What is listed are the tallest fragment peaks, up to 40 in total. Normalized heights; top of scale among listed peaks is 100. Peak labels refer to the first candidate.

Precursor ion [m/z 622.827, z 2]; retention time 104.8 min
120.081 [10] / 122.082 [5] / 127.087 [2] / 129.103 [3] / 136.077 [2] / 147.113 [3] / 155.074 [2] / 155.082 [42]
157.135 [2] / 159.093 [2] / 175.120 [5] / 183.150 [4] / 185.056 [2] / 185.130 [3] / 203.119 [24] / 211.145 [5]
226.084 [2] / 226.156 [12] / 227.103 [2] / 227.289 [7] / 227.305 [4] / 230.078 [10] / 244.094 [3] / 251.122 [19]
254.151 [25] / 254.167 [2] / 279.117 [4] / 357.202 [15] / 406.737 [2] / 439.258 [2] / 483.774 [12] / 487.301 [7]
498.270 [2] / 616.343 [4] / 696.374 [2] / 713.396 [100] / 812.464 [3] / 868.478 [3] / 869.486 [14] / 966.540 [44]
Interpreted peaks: y_6 (713.396); y_9 (966.540); int. PG (155.082); int. PGV (254.151); a_2 (251.122); y_6++ (357.202); y_8 (869.486); y_9++ (483.774); Imm-F (120.081); y_4 (487.301); y_1 (175.120); y_5 (616.343); b_2 (279.117); y_7 (812.464); int. AI (185.130); y_7++ (406.737); int. PE (227.103); y_6-NH3 (696.374); int. AI-CO (157.135); int. PG-CO (127.087)
Proposed sequence: FMPGVPEAIQR
Reliability: 0.99
PTMs: none | Chemical formula: C56H89N15O15S | Theoretical neutral mass: 1243.6383 Da | Matched intensity: 76% | Bond coverage: 7 of 10 | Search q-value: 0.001 | Protein: Oil body-associated protein 1A (OBAP1A, Q9ZVY7) | Residues: 125-135 | Peptide ends: one end was not made by the enzyme

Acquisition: Origin (species): Arabidopsis thaliana. Sample details: strain: Col-0; material: seedlings, 7-day-old; extract: streptavidin pull-down of biotinylated proteins, on-bead trypsin digest. Digestion enzyme: trypsin. Fragmentation was carried out by HCD, with Orbitrap Exploris 480 as the instrument.